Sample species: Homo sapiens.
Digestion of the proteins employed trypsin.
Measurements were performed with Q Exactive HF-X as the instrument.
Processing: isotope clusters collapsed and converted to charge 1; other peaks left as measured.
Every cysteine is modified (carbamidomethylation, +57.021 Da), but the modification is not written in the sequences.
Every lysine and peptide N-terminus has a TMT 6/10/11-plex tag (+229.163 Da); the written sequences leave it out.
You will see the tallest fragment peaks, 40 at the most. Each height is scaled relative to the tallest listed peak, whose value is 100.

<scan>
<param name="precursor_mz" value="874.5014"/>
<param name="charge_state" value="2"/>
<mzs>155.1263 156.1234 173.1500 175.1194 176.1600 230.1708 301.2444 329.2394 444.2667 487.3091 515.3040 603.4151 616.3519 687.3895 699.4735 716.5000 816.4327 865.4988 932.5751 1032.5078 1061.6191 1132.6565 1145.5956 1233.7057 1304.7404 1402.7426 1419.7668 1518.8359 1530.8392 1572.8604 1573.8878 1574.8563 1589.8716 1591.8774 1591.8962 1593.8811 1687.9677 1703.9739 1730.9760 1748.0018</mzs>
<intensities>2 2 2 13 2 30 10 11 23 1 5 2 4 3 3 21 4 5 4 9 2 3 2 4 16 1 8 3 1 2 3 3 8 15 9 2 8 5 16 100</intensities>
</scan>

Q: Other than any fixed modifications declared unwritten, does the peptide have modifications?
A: No, none.

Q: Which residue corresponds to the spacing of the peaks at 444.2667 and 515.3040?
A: Gap of 71.0373 observed, consistent with residue mass 71.0371 for alanine (A).

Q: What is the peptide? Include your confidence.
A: VDATAETDLAKR
Probability: 0.99
Next best: nothing close

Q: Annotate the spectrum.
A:
| m/z | ion |
|---|---|
| 175.12 | y1 |
| 230.17 | intact tag |
| 301.24 | a1 |
| 329.24 | b1 |
| 444.27 | b2 |
| 487.31 | a3 |
| 515.30 | b3 |
| 603.42 | y3 |
| 616.35 | b4 |
| 687.39 | b5 |
| 699.47 | y4-NH3 |
| 716.50 | y4 |
| 816.43 | b6 |
| 865.50 | prec-H2O 2+ |
| 932.58 | y6 |
| 1032.51 | b8 |
| 1061.62 | y7 |
| 1132.66 | y8 |
| 1145.60 | b9 |
| 1233.71 | y9 |
| 1304.74 | y10 |
| 1402.74 | y11-NH3 |
| 1419.77 | y11 |
| 1573.89 | b11 |
| 1748.00 | prec |

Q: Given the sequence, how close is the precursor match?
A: Using the theoretical m/z of 874.5014, one obtains an error of +0.1 ppm.

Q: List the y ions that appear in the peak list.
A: y1, y3, y4, y6, y7, y8, y9, y10 and y11.

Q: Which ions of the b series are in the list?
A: b1, b2, b3, b4, b5, b6, b8, b9 and b11.